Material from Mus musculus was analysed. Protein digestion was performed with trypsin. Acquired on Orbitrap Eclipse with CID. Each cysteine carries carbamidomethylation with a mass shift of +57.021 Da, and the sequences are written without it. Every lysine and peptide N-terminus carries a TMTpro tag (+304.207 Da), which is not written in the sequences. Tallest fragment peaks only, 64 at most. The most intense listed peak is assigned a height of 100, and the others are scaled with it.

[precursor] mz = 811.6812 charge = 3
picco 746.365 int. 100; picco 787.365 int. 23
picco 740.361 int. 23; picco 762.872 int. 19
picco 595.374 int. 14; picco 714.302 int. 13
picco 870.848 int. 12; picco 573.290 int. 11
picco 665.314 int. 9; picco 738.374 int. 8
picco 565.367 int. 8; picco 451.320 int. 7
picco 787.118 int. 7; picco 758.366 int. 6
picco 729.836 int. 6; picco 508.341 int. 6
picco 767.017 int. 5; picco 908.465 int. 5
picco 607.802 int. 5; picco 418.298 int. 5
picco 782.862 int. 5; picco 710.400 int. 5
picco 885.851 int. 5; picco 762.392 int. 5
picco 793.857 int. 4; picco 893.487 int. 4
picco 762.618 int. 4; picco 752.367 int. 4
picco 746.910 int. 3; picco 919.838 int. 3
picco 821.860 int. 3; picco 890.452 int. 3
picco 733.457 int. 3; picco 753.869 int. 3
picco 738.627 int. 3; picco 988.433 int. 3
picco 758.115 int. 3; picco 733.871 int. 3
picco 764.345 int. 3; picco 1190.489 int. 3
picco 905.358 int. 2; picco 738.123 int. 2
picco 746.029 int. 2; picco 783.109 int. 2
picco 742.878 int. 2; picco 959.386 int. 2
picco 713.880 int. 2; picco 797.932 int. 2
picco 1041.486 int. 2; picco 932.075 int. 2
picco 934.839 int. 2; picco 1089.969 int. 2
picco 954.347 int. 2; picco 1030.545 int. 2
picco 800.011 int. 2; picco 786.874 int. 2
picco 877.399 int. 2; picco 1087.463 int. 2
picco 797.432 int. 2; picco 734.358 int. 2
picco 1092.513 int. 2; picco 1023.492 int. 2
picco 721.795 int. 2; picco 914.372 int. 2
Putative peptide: LFPACHDS(ph)DES(ph)DSGK (confidence 99%)
Modifications: phosphorylation on S8 and phosphorylation on S11; Formula: C84[13C]14H153N21[15N]4O40P2S; Mass error: -1.5 ppm; Bond coverage: 12 of 14; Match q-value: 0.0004; Source protein: DNA (cytosine-5)-methyltransferase 3A (Dnmt3a, O88508); Organism: Mus musculus; Precursor neutral mass: 2432.022 Da; Stretches of unproven order: P3-A4, S8-D9
Peak identities:
* 418.298 = b1
* 451.320 = y1
* 508.341 = y2
* 565.367 = b2
* 573.290 = b7++
* 595.374 = y3
* 607.802 = b8-H3PO4++
* 665.314 = b9-H3PO4++
* 710.400 = y4
* 714.302 = b9++
* 721.795 = y10-H3PO4++
* 729.836 = b10-H3PO4++
* 733.457 = b4
* 870.848 = b12-H3PO4++
* 877.399 = y5
* 885.851 = y13-H3PO4++
* 893.487 = b5
* 908.465 = y6-H3PO4
* 914.372 = b13-H3PO4++
* 919.838 = b12++
* 934.839 = y13++
* 954.347 = b13-H2O++
* 959.386 = y14-H3PO4++
* 988.433 = y6-H2O
* 1023.492 = y7-H3PO4
* 1030.545 = b6
* 1190.489 = y8-H3PO4